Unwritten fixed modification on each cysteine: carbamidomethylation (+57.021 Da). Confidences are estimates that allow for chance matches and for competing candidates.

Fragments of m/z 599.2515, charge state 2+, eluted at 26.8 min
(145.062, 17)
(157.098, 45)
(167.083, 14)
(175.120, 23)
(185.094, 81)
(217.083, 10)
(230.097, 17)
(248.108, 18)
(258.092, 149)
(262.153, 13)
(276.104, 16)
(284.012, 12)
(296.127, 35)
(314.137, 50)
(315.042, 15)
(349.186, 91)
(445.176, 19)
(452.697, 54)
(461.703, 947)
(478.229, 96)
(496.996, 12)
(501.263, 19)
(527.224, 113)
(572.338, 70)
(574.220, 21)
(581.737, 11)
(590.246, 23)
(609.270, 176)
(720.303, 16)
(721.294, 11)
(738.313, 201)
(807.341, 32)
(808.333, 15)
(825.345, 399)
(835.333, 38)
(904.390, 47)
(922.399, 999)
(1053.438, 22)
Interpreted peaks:
y8	922.399
y8^2	461.703
y7	825.345
y6	738.313
y5	609.270
b3-18	258.092
y9^2	527.224
y4	478.229
y3	349.186
PS internal	185.094
y8-18^2	452.697
PSE internal	314.137
y8-18	904.390
PS-28 internal	157.098
PSE-18 internal	296.127
y7-18	807.341
y1	175.120
parent-18^2	590.246
y9	1053.438
PSEME internal	574.220
MPSE internal	445.176
a3	248.108
b2	145.062
b3	276.104
y6-18	720.303
PS-18 internal	167.083
y2	262.153
SE internal	217.083
Matches:
1. GSMPSEMESSR [near certain, 99%]
Elemental formula: C45H76N14O20S2
Precursor mass error: +6.9 ppm
Order taken from the database: G1-S2

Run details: Sample: Homo sapiens. Ion dissociation was performed by HCD.